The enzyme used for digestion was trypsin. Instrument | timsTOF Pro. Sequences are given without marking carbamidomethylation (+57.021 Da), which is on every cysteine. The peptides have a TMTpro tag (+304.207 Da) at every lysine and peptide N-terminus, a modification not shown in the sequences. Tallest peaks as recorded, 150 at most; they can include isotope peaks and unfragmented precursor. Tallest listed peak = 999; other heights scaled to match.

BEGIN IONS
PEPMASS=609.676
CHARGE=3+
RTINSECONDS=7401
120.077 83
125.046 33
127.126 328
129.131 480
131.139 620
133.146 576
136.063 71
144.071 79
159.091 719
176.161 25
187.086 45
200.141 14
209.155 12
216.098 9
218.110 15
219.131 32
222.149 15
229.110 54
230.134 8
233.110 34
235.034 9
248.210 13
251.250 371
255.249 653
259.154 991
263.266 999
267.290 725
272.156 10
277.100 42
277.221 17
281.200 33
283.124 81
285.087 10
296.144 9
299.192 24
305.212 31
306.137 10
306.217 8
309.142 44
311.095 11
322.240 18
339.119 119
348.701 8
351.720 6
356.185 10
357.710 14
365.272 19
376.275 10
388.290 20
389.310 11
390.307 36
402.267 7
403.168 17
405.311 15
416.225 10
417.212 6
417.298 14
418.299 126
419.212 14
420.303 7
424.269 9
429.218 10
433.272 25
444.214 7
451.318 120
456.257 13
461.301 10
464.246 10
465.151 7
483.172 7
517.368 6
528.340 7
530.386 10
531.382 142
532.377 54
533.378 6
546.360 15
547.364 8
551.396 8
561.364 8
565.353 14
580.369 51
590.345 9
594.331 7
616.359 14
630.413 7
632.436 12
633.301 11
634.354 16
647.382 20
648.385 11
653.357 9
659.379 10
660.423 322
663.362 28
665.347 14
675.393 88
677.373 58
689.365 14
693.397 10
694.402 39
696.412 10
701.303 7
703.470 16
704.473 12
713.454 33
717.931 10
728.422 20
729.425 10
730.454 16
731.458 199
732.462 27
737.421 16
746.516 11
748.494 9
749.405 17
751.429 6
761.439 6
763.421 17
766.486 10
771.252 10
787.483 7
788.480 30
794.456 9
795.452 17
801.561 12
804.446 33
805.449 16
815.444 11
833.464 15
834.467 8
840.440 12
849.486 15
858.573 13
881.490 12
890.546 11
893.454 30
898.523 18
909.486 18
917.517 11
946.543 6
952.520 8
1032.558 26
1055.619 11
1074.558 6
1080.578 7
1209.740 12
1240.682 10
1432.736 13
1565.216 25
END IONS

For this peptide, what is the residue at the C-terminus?
Residue: lysine (K).

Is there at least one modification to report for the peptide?
Nope.

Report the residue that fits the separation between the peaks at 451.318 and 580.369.
Gap of 129.051 observed, consistent with residue mass 129.043 for glutamate (E).

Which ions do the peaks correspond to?
451.318	y1 +K
580.369	y2 +E
694.402	y3 +N
795.452	y4 +T
418.299	b1 +I
531.382	b2 +L
660.423	b3 +E
731.458	b4 +A
1032.558	b6 +WD
677.373	y3-NH3
893.454	y5-NH3
713.454	b4-H2O
390.307	a1
632.436	a3
703.470	a4
159.091	Imm-W
305.212	intact tag
127.126	tag reporter
129.131	tag reporter
131.139	tag reporter
133.146	tag reporter
306.217	intact tag+i
704.473	a4+i
732.462	b4+i

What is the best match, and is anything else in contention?
ILEAWDTNEK
Probability: 99%

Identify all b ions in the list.
b1, b2, b3, b4 and b6.